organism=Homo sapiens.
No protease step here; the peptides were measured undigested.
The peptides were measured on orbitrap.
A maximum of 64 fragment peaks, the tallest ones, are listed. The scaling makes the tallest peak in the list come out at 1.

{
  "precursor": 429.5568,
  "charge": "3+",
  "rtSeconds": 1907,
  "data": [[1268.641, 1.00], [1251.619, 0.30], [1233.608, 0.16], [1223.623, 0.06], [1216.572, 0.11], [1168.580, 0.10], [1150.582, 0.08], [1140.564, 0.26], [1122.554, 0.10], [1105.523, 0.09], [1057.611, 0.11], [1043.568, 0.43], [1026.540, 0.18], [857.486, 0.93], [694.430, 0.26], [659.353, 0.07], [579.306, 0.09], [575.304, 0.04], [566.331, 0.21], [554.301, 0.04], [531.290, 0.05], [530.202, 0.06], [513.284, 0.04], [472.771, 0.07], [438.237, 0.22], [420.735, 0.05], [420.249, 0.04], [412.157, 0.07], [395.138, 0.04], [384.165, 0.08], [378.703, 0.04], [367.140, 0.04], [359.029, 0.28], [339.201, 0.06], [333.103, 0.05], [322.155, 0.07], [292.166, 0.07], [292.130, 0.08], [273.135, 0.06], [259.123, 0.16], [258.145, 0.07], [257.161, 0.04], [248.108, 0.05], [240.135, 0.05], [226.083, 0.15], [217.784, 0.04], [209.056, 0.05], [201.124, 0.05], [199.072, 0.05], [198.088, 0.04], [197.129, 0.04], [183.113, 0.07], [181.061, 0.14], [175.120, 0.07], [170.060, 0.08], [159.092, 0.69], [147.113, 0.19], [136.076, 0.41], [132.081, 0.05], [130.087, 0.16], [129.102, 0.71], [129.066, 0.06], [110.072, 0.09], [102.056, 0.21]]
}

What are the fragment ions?
147.113 [y1], 438.237 [y3], 566.331 [y4], 694.430 [y5], 857.486 [y6], 1043.568 [y7], 579.306 [y8^2], 1140.564 [b8], 129.102 [y1-H2O], 130.087 [y1-NH3], 257.161 [y2-H2O], 258.145 [y2-NH3], 339.201 [y5-NH3^2], 420.735 [y6-NH3^2], 1026.540 [y7-NH3], 226.083 [b2-H2O], 412.157 [b3-H2O], 1122.554 [b8-H2O], 102.056 [a1], 292.130 [YQ internal], 292.166 [YK internal], 136.076 [imm. Y], 159.092 [imm. W]

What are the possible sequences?
ENWYKKYQK
Est. probability: 99%

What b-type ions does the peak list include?
b8.

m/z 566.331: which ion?
The ion y4 accounts for m/z 566.331: the last 4 residues (KYQK), charge 1+.

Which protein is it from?
Beta-glucuronidase (GUSB, P08236), residues 526 to 534.